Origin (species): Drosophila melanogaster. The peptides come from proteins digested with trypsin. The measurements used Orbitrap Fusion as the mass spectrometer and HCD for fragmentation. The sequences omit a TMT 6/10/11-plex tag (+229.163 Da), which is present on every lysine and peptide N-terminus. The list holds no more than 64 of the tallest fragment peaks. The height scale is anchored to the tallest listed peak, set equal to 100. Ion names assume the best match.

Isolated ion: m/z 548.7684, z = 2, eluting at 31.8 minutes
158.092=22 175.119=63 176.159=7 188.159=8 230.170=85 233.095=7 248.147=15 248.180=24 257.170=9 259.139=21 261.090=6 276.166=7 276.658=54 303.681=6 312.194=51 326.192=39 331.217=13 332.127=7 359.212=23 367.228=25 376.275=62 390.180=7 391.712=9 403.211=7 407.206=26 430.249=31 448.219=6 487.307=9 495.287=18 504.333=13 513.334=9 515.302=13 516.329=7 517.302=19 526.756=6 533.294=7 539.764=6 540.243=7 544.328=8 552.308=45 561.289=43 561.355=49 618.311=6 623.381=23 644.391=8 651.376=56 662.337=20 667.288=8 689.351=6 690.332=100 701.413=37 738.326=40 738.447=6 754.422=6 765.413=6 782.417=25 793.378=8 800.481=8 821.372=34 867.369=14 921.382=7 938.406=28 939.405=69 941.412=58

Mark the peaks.
175.12 -> y(1); 276.17 -> y(2); 407.21 -> y(3); 667.29 -> y(5); 738.33 -> y(6); 359.21 -> b(1); 430.25 -> b(2); 561.29 -> b(3); 690.33 -> b(4); 821.37 -> b(5); 158.09 -> y(1)-NH3; 259.14 -> y(2)-NH3; 390.18 -> y(3)-NH3; 331.22 -> a(1); 533.29 -> a(3); 662.34 -> a(4); 793.38 -> a(5); 539.76 -> prec-H2O(2+); 332.13 -> int AME; 230.17 -> cleaved tag

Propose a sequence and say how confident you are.
EAMEMTR
Assignment confidence: 99%

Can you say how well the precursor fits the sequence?
Calculated m/z: 548.7701; error: -3.0 ppm.

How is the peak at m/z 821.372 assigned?
m/z: 821.372 | Ion: b(5) | Description: the first 5 residues (EAMEM), charge 1+

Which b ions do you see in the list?
b1, b2, b3, b4 and b5.

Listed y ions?
y1, y2, y3, y5 and y6.